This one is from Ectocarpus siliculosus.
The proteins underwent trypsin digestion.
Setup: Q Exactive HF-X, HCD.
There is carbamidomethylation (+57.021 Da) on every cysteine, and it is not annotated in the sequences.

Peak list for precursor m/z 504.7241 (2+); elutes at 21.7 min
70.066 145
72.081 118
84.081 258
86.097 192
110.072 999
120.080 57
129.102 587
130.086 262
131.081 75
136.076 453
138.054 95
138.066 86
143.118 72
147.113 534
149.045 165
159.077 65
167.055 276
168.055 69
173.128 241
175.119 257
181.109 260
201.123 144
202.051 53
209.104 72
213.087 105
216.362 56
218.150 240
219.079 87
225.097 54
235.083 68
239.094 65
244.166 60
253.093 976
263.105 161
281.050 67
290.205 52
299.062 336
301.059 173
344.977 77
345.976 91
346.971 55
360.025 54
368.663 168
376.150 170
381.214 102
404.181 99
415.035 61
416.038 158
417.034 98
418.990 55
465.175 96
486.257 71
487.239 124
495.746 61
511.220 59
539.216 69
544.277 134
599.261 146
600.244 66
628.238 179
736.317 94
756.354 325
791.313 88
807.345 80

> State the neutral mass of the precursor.
Evaluating 2 × (m/z − 1.00728) gives 1007.434 Da.

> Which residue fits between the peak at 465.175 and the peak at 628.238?
Observed difference: 163.063. Matching residue: tyrosine (Y). Residue mass: 163.063.

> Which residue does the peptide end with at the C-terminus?
Lysine, i.e. K.

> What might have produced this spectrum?
HDPDYYAK, 99%

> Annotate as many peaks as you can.
147.113 -> y1 | 218.150 -> y2 | 381.214 -> y3 | 544.277 -> y4 | 756.354 -> y6 | 253.093 -> b2 | 465.175 -> b4 | 628.238 -> b5 | 791.313 -> b6 | 129.102 -> y1-H2O | 130.086 -> y1-NH3 | 201.123 -> y2-NH3 | 235.083 -> b2-H2O | 225.097 -> a2 | 600.244 -> a5 | 213.087 -> int DP | 376.150 -> int PDY | 539.216 -> int PDYY | 70.066 -> imm P | 84.081 -> imm K-NH3 | 110.072 -> imm H | 136.076 -> imm Y

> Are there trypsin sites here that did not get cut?
No missed cleavages.

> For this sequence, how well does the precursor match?
Theory gives m/z 504.7247; the error is then -1.2 ppm.

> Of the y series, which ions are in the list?
y1, y2, y3, y4 and y6.

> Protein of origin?
coproporphyrinogen oxidase (CPX1, D7FL60), residues 238 to 245.